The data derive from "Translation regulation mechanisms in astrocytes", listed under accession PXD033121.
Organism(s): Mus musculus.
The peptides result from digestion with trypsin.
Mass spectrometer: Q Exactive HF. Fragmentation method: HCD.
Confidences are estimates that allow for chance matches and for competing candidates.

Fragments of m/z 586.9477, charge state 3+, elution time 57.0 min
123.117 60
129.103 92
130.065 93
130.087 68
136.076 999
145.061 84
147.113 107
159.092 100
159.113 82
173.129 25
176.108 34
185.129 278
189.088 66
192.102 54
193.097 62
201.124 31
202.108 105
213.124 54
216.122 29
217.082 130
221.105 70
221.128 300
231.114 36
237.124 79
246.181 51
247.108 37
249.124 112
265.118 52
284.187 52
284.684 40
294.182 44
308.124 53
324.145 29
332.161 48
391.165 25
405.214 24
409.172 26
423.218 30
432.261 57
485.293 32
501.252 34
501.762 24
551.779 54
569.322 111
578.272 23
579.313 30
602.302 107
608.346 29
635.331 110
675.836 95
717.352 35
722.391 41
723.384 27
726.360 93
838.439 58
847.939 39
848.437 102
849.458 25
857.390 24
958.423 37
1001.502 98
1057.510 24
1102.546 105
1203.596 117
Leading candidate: SGYTLTSYWMHWVK
Posterior probability: 0.99
Mods: none
Formula: C84H115N19O21S
Precursor mass error: -1.3 ppm
Intensity explained: 38%
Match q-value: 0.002
Protein: HC protein (HC, A0A0C6E3V3)
Peptide ends: one end was not made by the enzyme
Order taken from the database: S1-G2, L5-M10
Ion assignments:
123.117 60 ?
129.103 92 y1-H2O
130.065 93 ?
130.087 68 y1-NH3
136.076 999 imm Y
145.061 84 b2
147.113 107 y1
159.092 100 imm W
159.113 82 ?
173.129 25 ?
176.108 34 ?
185.129 278 ?
189.088 66 ?
192.102 54 ?
193.097 62 ?
201.124 31 ?
202.108 105 ?
213.124 54 ?
216.122 29 ?
217.082 130 ?
221.105 70 ?
221.128 300 ?
231.114 36 ?
237.124 79 ?
246.181 51 y2
247.108 37 ?
249.124 112 ?
265.118 52 ?
284.187 52 ?
284.684 40 ?
294.182 44 ?
308.124 53 b3
324.145 29 ?
332.161 48 ?
391.165 25 b4-H2O
405.214 24 ?
409.172 26 b4
423.218 30 ?
432.261 57 y3
485.293 32 ?
501.252 34 ?
501.762 24 ?
551.779 54 ?
569.322 111 y4
578.272 23 ?
579.313 30 ?
602.302 107 ?
608.346 29 ?
635.331 110 ?
675.836 95 y10++
717.352 35 y11-H2O++
722.391 41 ?
723.384 27 ?
726.360 93 y11++
838.439 58 ?
847.939 39 ?
848.437 102 ?
849.458 25 ?
857.390 24 ?
958.423 37 ?
1001.502 98 ?
1057.510 24 ?
1102.546 105 ?
1203.596 117 ?